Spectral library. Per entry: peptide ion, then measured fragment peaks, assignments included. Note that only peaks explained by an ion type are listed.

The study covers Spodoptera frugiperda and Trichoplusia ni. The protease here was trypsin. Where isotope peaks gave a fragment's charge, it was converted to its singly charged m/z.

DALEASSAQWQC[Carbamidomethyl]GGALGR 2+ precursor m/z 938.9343
187.072 30 b2
232.141 22 y2
243.134 11 internal LE
300.155 30 b3
314.170 8 internal ALE
429.200 9 b4
500.233 9 b5
530.311 11 y6
587.272 6 b6
690.335 36 y7
801.364 7 y8-NH3
818.398 55 y8
1004.479 92 y9
1132.537 58 y10
1203.565 69 y11
1290.602 49 y12
1377.631 100 y13
1448.658 43 y14
1577.718 14 y15
Match confidence: confident

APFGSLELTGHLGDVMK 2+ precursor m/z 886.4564
120.081 17 immonium F
141.103 57 a2
147.113 29 y1
169.097 52 b2
217.134 28 internal PF-CO
245.129 12 internal PF
278.152 31 y2
302.151 12 internal PFG
316.164 9 b3
373.189 14 b4
389.182 12 internal PFGS
460.219 13 b5
549.272 31 y5
662.355 16 y6
698.357 29 b14 2+
702.348 29 b7
799.416 34 y7
850.942 15 y16 2+
856.440 62 y8
957.487 85 y9
1070.562 80 y10
1199.615 95 y11
1295.673 10 y12-NH3
1312.683 44 y12
1395.697 12 b14
1399.716 15 y13
1456.739 100 y14
1603.816 100 y15
Match confidence: confident

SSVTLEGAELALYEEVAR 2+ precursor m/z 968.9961
175.119 4 y1
215.140 5 internal TL
256.129 8 b3-H2O
357.177 10 b4-H2O
375.188 9 b4
766.379 9 y6
879.461 32 y7
950.493 54 y8
1063.577 43 y9
1192.618 41 y10
1263.658 25 y11
1320.673 100 y12
1449.718 45 y13
1562.809 24 y14
Match confidence: confident